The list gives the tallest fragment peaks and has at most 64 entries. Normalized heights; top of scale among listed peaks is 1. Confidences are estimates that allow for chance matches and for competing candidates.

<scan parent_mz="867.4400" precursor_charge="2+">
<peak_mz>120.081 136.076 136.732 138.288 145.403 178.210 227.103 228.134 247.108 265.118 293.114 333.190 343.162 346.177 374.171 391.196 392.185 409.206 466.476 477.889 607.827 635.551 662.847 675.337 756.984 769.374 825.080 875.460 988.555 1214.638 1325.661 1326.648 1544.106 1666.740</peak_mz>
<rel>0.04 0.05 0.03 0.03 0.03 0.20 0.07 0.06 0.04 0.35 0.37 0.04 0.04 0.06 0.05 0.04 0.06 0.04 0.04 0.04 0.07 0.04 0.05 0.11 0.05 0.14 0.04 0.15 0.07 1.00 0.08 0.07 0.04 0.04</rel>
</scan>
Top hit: EYVQPELSINDLWK, secure, 99%
Modified residues: none
Monoisotopic mass: 1732.8672 Da
Bond coverage: 7 of 13
Measured neutral mass: 1732.865 Da
Stretches of unproven order: E1-Y2, P5-E6, S8-I9, N10-L12, W13-K14
Identified fragments: y10 at 1214.64, b2 at 293.11, a2 at 265.12, y7 at 875.46, y5 at 675.34, y11-NH3 at 1325.66, internal PE at 227.10, y8 at 988.56, y10²⁺ at 607.83, internal VQ at 228.13, b3 at 392.19, b3-H2O at 374.17, y11-H2O²⁺ at 662.85, immonium Y at 136.08, y2 at 333.19, internal IND at 343.16, internal YVQ at 391.20

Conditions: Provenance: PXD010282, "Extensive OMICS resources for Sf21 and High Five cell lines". Species in the dataset: Spodoptera frugiperda and Trichoplusia ni. Sample conditions: strain: High Five; material: cells; extract: tryptic peptides, high pH reversed-phase prefractionated; method: MaxQuant Andromeda peak list, HCD FTMS. Protein cleavage by trypsin. Charge deconvolution was applied to those fragments whose charge was readable.